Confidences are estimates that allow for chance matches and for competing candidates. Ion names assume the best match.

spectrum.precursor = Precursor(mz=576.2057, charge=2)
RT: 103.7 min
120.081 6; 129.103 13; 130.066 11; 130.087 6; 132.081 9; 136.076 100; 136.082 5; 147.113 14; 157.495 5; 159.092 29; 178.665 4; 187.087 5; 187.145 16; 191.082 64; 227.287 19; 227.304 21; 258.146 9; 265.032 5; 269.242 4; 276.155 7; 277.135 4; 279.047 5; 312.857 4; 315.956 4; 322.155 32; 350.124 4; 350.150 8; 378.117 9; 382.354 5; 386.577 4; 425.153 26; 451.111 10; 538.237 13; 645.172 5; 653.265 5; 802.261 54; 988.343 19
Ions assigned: y1-H2O (129.103), y1-NH3 (130.087), immonium Y (136.076), y1 (147.113), immonium W (159.092), y2-H2O (258.146), int C[Methylthio]D (265.032), y2 (276.155), int C[Methylthio]E (279.047), a2 (322.155), b2 (350.150), int C[Methylthio]DI (378.117), y3 (425.153), int WC[Methylthio]D (451.111), y4 (538.237), y5 (653.265), y6 (802.261), y7 (988.343)
Assignment: YWC[Methylthio]DIC[Methylthio]EK
P(correct): 0.55
Other possibilities: YWC[Methylthio]EVC[Methylthio]EK, 0.45
The evidence is split between these peptides.
Measured neutral mass: 1150.397 Da

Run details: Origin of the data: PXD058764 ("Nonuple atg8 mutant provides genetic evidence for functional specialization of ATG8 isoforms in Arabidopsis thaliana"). Source organism: Arabidopsis thaliana. Sample details: strain: Col-0; material: seedlings, 7-day-old; extract: streptavidin pull-down of biotinylated proteins, on-bead trypsin digest. Digested with trypsin. Instrument: Orbitrap Exploris 480; fragmentation: HCD.